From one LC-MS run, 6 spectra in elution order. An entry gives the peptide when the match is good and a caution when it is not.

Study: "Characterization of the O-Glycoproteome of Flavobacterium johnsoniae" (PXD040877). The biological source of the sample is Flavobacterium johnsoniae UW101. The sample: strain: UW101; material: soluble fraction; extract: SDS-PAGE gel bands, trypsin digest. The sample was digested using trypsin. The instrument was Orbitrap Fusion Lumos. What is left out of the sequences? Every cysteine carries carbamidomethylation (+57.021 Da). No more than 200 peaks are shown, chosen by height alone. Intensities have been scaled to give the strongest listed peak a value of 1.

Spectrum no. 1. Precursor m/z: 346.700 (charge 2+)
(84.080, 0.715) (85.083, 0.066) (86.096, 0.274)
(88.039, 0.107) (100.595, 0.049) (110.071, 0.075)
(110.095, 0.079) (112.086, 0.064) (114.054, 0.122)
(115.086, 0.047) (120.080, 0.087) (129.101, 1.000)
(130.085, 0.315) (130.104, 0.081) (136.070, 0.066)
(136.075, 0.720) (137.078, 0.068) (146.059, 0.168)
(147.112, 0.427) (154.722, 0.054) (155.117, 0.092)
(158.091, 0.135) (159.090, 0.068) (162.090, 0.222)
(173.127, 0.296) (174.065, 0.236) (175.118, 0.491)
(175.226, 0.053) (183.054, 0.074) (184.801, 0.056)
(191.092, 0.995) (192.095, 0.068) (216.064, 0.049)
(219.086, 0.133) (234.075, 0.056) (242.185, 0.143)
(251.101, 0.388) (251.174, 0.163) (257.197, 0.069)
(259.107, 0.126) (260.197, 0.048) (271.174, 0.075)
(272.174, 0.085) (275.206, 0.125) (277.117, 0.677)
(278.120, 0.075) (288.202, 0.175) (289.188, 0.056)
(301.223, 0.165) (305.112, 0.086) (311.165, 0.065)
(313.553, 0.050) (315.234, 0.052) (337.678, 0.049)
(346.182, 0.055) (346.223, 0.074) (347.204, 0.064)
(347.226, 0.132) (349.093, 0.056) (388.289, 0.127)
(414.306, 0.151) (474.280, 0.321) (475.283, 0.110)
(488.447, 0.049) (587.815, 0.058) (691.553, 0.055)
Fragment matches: no ion series assigned
Interpretation: not identified

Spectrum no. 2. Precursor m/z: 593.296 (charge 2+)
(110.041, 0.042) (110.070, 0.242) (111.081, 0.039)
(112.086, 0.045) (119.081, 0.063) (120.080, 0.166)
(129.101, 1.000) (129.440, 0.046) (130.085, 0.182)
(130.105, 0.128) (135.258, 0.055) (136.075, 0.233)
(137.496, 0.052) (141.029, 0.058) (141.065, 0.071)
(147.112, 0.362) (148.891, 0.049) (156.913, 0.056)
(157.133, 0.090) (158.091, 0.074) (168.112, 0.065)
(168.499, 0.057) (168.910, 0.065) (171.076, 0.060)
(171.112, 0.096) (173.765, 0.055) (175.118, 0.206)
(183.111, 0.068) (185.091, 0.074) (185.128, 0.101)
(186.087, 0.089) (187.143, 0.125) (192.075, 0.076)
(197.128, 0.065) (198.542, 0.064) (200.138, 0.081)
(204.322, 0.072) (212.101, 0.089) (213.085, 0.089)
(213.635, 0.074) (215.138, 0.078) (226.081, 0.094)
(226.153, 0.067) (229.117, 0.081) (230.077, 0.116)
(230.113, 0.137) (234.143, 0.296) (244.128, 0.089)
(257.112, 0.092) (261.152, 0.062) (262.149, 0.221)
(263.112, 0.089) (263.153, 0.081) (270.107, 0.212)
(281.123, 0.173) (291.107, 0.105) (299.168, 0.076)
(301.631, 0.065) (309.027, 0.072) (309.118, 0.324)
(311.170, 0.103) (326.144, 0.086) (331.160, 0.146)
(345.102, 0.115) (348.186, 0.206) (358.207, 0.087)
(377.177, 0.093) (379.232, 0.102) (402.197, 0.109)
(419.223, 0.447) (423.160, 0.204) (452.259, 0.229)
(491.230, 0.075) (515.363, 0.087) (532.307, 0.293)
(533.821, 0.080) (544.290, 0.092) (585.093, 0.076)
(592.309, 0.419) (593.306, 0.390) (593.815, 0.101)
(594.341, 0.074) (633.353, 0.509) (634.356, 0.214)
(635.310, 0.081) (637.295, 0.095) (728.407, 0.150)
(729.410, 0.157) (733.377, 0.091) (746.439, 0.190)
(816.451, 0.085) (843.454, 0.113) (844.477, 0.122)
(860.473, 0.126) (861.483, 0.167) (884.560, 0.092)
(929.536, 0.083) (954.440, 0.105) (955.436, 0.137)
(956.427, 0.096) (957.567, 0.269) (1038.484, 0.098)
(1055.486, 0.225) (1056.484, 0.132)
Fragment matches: no ion series assigned
Interpretation: unknown

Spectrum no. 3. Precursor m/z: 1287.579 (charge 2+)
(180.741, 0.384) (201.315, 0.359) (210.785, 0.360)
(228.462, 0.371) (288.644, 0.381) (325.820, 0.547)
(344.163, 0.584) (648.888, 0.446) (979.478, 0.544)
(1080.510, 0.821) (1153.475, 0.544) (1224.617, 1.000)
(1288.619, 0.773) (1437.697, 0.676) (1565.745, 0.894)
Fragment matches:
* 1565.75 = y15
* 1080.51 = y11
* 1437.70 = y14
* 344.16 = b3-CH4SO
* 979.48 = y10
Interpretation: M[+15.9949]M[+15.9949]LNESTGIQTQQTSATSGNSSIR (0.60); something else (0.40)

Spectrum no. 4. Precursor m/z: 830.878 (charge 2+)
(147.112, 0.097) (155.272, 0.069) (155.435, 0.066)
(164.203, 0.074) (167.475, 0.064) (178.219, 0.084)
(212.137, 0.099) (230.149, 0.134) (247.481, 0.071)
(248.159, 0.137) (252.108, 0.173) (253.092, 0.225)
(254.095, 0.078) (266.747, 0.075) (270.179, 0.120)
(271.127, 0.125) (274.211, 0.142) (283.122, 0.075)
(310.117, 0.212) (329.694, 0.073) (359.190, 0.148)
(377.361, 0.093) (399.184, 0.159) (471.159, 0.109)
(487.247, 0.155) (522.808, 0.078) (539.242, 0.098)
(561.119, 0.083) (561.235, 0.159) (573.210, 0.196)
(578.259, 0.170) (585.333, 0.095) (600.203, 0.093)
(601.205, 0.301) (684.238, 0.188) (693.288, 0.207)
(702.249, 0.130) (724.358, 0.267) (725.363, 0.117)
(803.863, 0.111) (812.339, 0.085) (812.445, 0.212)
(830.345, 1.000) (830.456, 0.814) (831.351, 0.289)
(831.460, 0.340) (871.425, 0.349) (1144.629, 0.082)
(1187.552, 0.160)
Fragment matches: no ion series assigned
Interpretation: none found

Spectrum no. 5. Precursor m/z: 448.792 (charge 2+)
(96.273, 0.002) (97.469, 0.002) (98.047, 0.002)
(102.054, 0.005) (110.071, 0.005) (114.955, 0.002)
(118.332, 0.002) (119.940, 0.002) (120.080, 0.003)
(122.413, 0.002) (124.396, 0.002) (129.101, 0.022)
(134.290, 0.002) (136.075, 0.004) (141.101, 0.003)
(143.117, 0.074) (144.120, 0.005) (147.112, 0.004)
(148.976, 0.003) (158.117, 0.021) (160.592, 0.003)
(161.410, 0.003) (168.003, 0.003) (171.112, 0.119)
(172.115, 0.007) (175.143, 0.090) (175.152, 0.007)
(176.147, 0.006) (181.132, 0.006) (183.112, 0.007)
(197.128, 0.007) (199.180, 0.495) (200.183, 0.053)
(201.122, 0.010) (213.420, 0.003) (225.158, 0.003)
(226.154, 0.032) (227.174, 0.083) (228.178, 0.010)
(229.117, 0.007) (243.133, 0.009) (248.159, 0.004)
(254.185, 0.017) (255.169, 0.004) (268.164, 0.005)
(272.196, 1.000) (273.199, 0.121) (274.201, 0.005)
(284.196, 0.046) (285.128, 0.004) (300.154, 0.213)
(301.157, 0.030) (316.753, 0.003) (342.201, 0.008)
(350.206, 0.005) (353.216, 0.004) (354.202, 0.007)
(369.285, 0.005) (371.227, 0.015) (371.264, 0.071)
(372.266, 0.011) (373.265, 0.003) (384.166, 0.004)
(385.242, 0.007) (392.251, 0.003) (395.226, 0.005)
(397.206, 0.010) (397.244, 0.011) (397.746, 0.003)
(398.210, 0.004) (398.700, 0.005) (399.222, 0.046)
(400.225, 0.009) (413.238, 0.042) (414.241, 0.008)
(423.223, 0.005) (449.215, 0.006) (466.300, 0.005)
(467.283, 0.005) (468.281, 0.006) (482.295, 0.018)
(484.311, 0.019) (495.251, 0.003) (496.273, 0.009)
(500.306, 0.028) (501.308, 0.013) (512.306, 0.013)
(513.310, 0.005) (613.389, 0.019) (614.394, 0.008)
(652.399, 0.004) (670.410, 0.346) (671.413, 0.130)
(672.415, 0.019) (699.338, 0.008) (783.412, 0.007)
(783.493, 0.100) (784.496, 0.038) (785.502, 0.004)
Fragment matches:
* 199.18 = a2
* 670.41 = y6
* 671.41 = y6 M+1
* 783.49 = y7
* 227.17 = b2
* 200.18 = a2 M+1
* 784.50 = y7 M+1
* 129.10 = y1-H2O
* 672.42 = y6 M+2
* 228.18 = b2 M+1
* 201.12 = y2-NH3
* 102.05 = immonium E
* 652.40 = y6-H2O
* 785.50 = y7 M+2
* 147.11 = y1
* 392.25 = y7²⁺
Interpretation: LILPLEAK (0.35); something else (0.65)

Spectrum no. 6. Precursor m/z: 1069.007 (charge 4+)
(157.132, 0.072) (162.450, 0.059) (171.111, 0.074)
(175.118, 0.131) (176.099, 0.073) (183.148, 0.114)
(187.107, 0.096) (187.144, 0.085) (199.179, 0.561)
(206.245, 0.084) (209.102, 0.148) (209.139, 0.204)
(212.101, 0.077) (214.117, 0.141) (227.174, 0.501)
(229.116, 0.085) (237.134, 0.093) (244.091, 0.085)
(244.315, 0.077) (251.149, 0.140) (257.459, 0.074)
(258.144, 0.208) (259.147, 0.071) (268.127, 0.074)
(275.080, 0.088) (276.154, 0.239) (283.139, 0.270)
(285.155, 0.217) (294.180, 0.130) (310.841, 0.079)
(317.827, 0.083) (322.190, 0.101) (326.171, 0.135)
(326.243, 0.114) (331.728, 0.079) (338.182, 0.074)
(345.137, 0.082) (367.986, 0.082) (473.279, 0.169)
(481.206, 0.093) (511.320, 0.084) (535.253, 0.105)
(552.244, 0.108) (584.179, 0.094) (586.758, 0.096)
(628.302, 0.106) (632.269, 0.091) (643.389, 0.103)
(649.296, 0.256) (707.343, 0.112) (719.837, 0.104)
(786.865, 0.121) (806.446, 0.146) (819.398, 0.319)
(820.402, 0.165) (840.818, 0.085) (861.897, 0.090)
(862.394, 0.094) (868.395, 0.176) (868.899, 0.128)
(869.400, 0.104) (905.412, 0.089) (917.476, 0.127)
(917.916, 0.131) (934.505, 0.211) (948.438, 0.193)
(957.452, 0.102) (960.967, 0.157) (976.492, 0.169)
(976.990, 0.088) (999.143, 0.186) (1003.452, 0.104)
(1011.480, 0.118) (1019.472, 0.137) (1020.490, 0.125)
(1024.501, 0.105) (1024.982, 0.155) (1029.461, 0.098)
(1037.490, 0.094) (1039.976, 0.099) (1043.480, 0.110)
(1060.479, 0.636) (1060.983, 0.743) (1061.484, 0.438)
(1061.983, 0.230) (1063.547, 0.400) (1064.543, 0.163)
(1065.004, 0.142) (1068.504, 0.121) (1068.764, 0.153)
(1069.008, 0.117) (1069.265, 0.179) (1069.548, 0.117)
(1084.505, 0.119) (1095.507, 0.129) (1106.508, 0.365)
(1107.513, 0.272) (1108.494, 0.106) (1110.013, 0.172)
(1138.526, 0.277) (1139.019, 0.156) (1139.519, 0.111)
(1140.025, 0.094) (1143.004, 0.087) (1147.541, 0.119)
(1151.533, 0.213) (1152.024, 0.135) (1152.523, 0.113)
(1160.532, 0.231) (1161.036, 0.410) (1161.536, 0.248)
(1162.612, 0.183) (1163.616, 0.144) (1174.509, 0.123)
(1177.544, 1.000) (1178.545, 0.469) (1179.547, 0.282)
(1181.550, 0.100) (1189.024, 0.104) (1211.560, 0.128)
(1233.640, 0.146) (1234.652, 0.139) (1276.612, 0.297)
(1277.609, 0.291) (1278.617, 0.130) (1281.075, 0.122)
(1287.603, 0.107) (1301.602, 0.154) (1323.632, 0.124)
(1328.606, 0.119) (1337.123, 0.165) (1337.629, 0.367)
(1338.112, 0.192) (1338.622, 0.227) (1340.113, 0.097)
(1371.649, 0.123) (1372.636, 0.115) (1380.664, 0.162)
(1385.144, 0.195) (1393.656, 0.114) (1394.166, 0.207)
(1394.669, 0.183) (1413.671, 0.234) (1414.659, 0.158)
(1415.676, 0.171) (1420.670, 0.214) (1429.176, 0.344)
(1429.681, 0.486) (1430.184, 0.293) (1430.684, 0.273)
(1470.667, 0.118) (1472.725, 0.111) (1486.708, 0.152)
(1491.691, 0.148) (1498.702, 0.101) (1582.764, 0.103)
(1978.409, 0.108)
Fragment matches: no ion series assigned
Interpretation: unknown